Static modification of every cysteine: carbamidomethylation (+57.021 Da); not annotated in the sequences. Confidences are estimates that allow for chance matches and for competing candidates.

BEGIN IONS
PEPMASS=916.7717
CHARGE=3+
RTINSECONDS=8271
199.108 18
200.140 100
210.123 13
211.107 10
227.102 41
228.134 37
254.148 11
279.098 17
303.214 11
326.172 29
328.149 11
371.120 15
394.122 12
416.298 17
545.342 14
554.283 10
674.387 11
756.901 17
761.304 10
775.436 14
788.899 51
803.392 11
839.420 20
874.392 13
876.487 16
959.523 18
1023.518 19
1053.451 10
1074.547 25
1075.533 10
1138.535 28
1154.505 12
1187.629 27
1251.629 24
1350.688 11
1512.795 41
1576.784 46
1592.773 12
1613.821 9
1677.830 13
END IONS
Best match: none found
Neutral mass: 2747.293 Da

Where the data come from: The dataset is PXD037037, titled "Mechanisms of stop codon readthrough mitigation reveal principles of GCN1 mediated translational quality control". Species listed for the study: Caenorhabditis elegans and Homo sapiens. Digestion of the proteins employed trypsin. Acquired on Q Exactive HF with HCD.